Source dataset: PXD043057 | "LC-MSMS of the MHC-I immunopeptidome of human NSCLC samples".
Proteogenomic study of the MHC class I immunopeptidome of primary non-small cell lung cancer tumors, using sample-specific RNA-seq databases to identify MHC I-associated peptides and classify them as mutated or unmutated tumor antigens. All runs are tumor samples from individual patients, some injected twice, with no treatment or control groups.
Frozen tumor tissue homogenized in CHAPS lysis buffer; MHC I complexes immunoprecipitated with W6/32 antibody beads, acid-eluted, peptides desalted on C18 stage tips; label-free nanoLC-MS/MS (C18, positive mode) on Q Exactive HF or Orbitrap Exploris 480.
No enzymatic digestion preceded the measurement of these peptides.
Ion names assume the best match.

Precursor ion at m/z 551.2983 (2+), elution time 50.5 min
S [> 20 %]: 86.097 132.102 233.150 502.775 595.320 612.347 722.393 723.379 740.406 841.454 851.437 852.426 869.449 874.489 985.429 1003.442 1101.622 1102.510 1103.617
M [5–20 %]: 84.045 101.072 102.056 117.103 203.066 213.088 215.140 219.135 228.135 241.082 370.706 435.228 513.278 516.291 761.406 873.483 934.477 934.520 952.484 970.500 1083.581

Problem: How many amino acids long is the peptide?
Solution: Its length is 9 residues.

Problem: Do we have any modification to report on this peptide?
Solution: None.

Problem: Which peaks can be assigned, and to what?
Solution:
mz,ion
132.102,y_1 +L
233.150,y_2 +T
513.278,b_4
612.347,b_5 +V
740.406,b_6 +Q
370.706,b_6++
869.449,b_7 +E
435.228,b_7++
970.500,b_8 +T
215.140,y_2-H2O
595.320,b_5-NH3
722.393,b_6-H2O
723.379,b_6-NH3
851.437,b_7-H2O
852.426,b_7-NH3
952.484,b_8-H2O
101.072,a_1
841.454,a_7
228.135,internal VQ
84.045,imm. E-H2O
86.097,imm. L/I
102.056,imm. E

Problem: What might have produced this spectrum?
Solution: QIRDVQETL, probability 99%

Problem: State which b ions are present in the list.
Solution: b4, b5, b6, b7 and b8.

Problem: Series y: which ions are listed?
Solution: y1 and y2.

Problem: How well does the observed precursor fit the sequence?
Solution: Theory gives m/z 551.2986; the error is then -0.5 ppm.